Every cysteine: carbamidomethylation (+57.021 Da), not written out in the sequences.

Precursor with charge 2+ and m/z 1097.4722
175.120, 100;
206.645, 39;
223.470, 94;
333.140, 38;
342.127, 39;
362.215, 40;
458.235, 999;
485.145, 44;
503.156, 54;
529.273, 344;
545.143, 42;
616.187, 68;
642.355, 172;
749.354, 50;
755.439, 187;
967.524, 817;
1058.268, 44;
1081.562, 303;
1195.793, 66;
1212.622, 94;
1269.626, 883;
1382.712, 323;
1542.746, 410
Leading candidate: ESGCSMCLGMNPDILAPGER
Match confidence: 0.99
Mods: only the fixed ones
Mass error: -1.1 ppm
Cleavages seen: 11 of 19
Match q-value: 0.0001
Protein: 3-isopropylmalate dehydratase (leuC1, A0A060HE79)
Position in protein: 411-430
Stretches of unproven order: E1-M6, P12-D13, P17-E19
Labelled peaks: 175.12 [y1] | 458.24 [y4] | 503.16 [b5-H2O] | 529.27 [y5] | 642.36 [y6] | 755.44 [y7] | 967.52 [y9] | 1081.56 [y10] | 1212.62 [y11] | 1269.63 [y12] | 1382.71 [y13] | 1542.75 [y14]

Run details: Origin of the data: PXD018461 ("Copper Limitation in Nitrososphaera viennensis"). The material is from Nitrososphaera viennensis EN76. Biomass filtered, bead-beating lysis, TRIzol protein extraction, methanol/acetone wash, in-solution Lys-C/trypsin digestion, desalting; 0.5 µg peptides on EASY-Spray C18, label-free DDA HCD on Q Exactive Plus. Recorded for this sample: strain: EN76; material: cells; treatment: copper limitation (TETA chelator); time: 13 days; extract: TRIzol protein extract. The protein sample was treated with trypsin for digestion. The experiment used Q Exactive Plus as its mass spectrometer. Fragment peaks have been charge-reduced to 1+ wherever their charge could be determined.